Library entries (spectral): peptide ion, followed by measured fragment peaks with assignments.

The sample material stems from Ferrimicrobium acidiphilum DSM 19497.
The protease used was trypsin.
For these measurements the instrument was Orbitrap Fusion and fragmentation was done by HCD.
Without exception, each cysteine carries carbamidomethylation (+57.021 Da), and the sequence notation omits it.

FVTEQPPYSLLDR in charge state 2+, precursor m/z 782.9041
175.118 3 y1
201.088 2
201.121 1
203.102 3 TE-CO internal
219.149 10 a2
231.097 8 TE internal
247.144 9 b2
248.125 2
258.108 2 EQ internal
330.182 3 b3-H2O
348.192 4 b3
359.156 10 TEQ internal
432.234 2 y7²⁺
459.226 4 b4-H2O
477.236 3 b4
478.232 2
480.762 16 y8²⁺
494.260 3
506.232 1
535.785 2 y9-H2O²⁺
587.281 2 b5-H2O
598.198 2
603.346 3 y5
605.293 3 b5
766.410 2 y6
786.404 5
792.462 1
855.434 1
863.462 15 y7
942.504 4 y8-H2O
943.495 2 y8-NH3
960.515 100 y8
1070.552 2
1071.546 7 y9-NH3
1088.573 11 y9
1150.628 2
1151.603 3
1217.617 6 y10
1301.634 2 y11-NH3
1318.664 15 y11
ID confidence: almost certain

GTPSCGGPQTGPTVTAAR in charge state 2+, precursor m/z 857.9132
246.156 3 y2
304.293 3
317.194 3 y3
342.696 3
418.242 9 y4
485.180 4 b5-H2O
549.801 6 y11²⁺
572.807 3
686.838 6 y14²⁺
715.408 11 y7
769.873 10 y16-H2O²⁺
772.432 28 y8
778.879 100 y16²⁺
848.905 10 p-H2O²⁺
873.480 14 y9
1098.588 26 y11
1155.614 13 y12
1212.632 26 y13
1238.608 3
1372.657 7 y14
1459.684 6 y15
1556.753 4 y16
ID confidence: almost certain

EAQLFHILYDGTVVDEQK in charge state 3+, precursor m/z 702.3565
173.091 9 a2
173.386 12
275.171 9 y2
279.097 9 YD internal
311.134 30 b3-H2O
386.202 8 y3-H2O
398.218 13 LFH internal
404.212 8 y3
424.218 9 b4-H2O
511.301 8 LFHI internal
519.240 43 y4
618.309 100 y5
690.685 12
708.346 18 b6-H2O
712.372 8
717.378 49 y6
726.359 12 b6
818.427 15 y7
821.431 38 b7-H2O
839.441 18 b7
875.448 35 y8
888.965 8 y15²⁺
934.514 48 b8-H2O
944.483 15 y16-NH3²⁺
952.526 23 b8
953.514 21
972.463 14 y9-H2O
990.474 41 y9
1097.577 13 b9-H2O
1115.588 8 b9
1135.524 12 y10-H2O
1153.538 32 y10
1212.601 9 b10-H2O
1266.621 11 y11
1267.622 13 y11 isotope
1269.626 10 b11-H2O
1352.664 13
1353.670 13
1370.676 13 b12-H2O
1379.707 8 y12
ID confidence: almost certain

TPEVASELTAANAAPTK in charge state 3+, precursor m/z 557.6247
173.092 7 TA internal
187.144 12 LT-CO internal
199.107 8 b2
215.139 13 LT internal
257.125 7 AAN internal
326.171 9 PEV internal
328.155 6 b3
345.213 61 y3
397.208 8 PEVA internal
416.251 28 y4
422.731 6 y9²⁺
427.221 11 b4
455.730 51
464.736 17
477.251 7
487.288 24 y5
491.248 26
498.257 12 b5
517.941 12
551.624 13 p-H2O³⁺
567.280 9 b6-H2O
584.303 8 y6-NH3
585.292 10 b6
601.331 71 y6
628.313 10
655.343 9 y7-NH3
671.349 22
672.367 100 y7
696.321 42 b7-H2O
714.331 58 b7
726.375 9 y8-NH3
743.405 68 y8
786.375 9
809.405 16 b8-H2O
827.415 29 b8
844.452 41 y9
899.459 11
910.453 38 b9-H2O
928.461 10 b9
981.488 6 b10-H2O
ID confidence: almost certain